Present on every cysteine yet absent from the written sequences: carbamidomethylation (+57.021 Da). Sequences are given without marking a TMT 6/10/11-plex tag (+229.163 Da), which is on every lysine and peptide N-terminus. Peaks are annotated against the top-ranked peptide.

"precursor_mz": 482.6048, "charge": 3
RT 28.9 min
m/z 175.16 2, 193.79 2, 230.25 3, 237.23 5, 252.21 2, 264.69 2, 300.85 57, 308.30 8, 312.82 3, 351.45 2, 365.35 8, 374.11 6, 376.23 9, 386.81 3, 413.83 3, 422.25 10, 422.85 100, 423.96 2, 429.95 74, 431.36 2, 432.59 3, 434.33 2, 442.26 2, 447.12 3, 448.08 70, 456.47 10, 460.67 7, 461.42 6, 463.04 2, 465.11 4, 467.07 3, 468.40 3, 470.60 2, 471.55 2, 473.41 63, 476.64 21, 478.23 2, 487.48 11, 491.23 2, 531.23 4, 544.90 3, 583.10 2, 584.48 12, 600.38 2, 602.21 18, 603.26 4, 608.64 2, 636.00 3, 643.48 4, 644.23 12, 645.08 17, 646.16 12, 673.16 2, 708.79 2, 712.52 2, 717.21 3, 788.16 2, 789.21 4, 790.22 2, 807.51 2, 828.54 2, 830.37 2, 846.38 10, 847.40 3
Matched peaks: 376.23 (y1), 473.41 (y2), 602.21 (y3), 717.21 (y4), 846.38 (y5), 300.85 (b3++), 365.35 (b4++), 422.85 (b5++), 487.48 (b6++), 476.64 (precursor-H2O+++), 603.26 (y3 isotope), 847.40 (y5 isotope)
ID: RVDEDEPK
Est. probability: 0.99
Elemental formula: C56[13C]8H106N14[15N]2O21 | Calculated monoisotopic mass: 1444.7928 Da | Error: -0.1 ppm | Explained intensity: 47% | Backbone bonds with an ion: 5 of 7 | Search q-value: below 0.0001 | Protein's organism: Mus musculus | Residues the ladder does not order: R1-D3

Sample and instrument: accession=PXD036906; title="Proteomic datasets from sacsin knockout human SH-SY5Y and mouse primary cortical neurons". The material is from Mus musculus. Proteins were cut into peptides with trypsin. Fragmentation: CID. Low-resolution MS/MS; allow 0.5 m/z on fragment masses.